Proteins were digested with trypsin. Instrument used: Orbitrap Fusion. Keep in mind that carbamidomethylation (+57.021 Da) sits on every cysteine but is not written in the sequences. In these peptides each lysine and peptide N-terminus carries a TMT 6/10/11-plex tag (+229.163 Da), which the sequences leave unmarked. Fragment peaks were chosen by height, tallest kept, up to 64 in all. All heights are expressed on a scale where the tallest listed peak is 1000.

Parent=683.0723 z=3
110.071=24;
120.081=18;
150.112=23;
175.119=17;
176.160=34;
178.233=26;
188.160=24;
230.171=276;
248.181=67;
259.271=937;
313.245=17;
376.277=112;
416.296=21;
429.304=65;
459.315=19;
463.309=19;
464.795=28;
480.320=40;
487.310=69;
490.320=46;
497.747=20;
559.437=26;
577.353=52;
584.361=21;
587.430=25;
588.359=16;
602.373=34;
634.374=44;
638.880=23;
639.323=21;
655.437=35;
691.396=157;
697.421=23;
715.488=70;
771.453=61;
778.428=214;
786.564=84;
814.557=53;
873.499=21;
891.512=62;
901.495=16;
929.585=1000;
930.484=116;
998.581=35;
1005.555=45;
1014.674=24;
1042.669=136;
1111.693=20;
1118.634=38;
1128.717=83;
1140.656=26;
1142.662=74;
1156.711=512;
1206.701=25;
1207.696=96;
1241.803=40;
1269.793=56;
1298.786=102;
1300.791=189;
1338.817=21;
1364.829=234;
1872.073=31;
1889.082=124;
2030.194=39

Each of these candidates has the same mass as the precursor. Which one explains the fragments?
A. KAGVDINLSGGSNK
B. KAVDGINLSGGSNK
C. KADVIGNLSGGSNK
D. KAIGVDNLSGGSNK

A, which is KAGVDINLSGGSNK. How many b and y ions match? 16 for A, 14 for B, 12 for C and 12 for D.

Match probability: 99%
Matched peaks: 230.171: cleaved tag, 376.277: y1, 490.320: y2, 559.437: a1, 577.353: y3, 587.430: b1, 634.374: y4, 691.396: y5, 715.488: b3, 778.428: y6, 786.564: a4, 814.557: b4, 873.499: y7-H2O, 891.512: y7, 929.585: b5, 1005.555: y8, 1014.674: a6, 1042.669: b6, 1118.634: y9, 1128.717: a7, 1156.711: b7, 1241.803: a8, 1269.793: b8, 1338.817: b9-H2O